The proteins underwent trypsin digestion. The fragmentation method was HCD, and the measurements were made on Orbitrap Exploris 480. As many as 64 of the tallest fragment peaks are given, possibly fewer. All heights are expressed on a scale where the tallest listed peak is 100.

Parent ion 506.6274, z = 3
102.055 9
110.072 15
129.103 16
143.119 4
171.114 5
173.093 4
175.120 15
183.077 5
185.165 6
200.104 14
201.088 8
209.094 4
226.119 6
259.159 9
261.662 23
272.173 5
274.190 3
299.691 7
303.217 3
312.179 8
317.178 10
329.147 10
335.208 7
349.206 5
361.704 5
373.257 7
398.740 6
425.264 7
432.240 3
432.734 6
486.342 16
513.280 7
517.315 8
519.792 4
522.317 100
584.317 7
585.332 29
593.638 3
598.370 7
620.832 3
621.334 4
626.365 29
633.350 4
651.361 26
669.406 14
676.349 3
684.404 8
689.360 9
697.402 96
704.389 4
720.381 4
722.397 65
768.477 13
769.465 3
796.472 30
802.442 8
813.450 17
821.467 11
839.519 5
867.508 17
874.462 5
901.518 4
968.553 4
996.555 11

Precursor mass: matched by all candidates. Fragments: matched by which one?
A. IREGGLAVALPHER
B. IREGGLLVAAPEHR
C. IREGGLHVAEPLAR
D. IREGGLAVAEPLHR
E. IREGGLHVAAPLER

Result: D, IREGGLAVAEPLHR.

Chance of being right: 0.99
Assigned peaks: 102.055 = immonium E, 110.072 = immonium H, 143.119 = int GL-CO, 171.114 = int GL, 173.093 = int AE-CO, 175.120 = y1, 183.077 = int AE-H2O, 201.088 = int AE, 261.662 = y4^2, 312.179 = y2, 317.178 = y5-H2O^2, 349.206 = b7^2, 361.704 = y6^2, 398.740 = b8^2, 425.264 = y3, 513.280 = b5, 522.317 = y4, 598.370 = a6, 626.365 = b6, 633.350 = y5-H2O, 651.361 = y5, 669.406 = a7, 697.402 = b7, 704.389 = y6-H2O, 722.397 = y6, 768.477 = a8, 796.472 = b8, 821.467 = y7, 839.519 = a9, 867.508 = b9, 968.553 = a10, 996.555 = b10
Further peaks fit a co-eluting peptide: DKPNQAQAMHVIGDVRDK [z=4] - 517.315 = y4, 689.360 = y6, 802.442 = y7, 901.518 = y8